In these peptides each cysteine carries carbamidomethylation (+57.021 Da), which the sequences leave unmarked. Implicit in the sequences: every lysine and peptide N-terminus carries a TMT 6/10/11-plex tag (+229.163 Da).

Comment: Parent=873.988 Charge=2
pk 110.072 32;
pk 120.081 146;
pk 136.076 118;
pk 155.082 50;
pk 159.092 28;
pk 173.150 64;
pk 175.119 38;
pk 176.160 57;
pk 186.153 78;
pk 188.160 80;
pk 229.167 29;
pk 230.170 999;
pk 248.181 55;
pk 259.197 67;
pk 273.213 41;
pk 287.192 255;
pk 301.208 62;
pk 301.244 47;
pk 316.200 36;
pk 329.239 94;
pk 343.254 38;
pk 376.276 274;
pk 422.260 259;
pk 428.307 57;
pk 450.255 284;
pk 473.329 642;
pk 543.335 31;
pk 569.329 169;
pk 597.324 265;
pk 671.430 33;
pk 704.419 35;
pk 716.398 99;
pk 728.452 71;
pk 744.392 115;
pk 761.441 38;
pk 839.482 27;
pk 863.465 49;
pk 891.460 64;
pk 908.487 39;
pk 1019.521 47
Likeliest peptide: GYFFFQGPTPK
Estimated probability: 0.99
Modified residues: only the fixed ones; Elemental formula: C81[13C]8H125N15[15N]2O19; Intensity explained: 80%
Fragment assignments:
mz,ion
230.170,cleaved tag
473.329,y2
450.255,b2
376.276,y1
597.324,b3
422.260,a2
287.192,b1
569.329,a3
120.081,immonium F
136.076,immonium Y
744.392,b4
716.398,a4
728.452,y5
259.197,a1
891.460,b5
155.082,internal GP
863.465,a5
1019.521,b6
671.430,y4
839.482,y6-NH3

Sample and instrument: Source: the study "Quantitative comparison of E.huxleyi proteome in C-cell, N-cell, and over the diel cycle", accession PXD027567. Sample species: Emiliania huxleyi. Protein digestion was performed with trypsin. Run on Q Exactive HF, fragmented with HCD.